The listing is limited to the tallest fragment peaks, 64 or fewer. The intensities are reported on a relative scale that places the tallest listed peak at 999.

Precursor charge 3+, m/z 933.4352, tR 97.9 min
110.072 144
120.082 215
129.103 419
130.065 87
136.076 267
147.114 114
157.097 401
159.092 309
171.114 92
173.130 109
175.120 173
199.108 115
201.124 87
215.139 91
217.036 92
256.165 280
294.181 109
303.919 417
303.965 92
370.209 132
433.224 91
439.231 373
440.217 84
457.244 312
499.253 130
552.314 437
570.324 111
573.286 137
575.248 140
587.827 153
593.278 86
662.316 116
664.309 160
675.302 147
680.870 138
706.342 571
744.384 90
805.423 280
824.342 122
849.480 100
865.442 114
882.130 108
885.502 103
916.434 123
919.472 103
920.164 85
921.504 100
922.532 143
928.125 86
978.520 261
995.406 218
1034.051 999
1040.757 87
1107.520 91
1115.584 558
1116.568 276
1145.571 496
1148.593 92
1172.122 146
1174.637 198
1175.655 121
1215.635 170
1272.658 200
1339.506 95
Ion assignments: 175.120 is y1; 593.278 is y5; 664.309 is y6; 824.342 is y7; 995.406 is y9; 1339.506 is y12; 199.108 is b2; 865.442 is b8; 433.224 is b8++; 978.520 is b9; 1174.637 is b11; 587.827 is b11++; 680.870 is b12++; 294.181 is b3-H2O; 171.114 is a2; 110.072 is H immonium; 159.092 is W immonium
Sequence: TPLSDTLHLPVWVDNDGNC[Carbamidomethyl]AAM[Oxidation]AER (0.90)
Modifications: carbamidomethylation on C19 and oxidation on M22
Molecular formula: C118H184N34O41S2
Mass error: +1.4 ppm
Explained intensity: 21%
Cleavages seen: 11 of 24
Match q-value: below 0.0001
From protein: Bifunctional UDP-N-acetylglucosamine 2-epimerase/N-acetylmannosamine kinase (Gne, Q91WG8)
Residues whose order the peaks leave open: T1-P2, L3-H8, P10-V11, D14-D16, G17-N18, A21-E24

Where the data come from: Species sampled: Mus musculus. Peptides were produced with trypsin as the protease. Tandem mass spectra were obtained on Q Exactive HF-X by means of HCD fragmentation.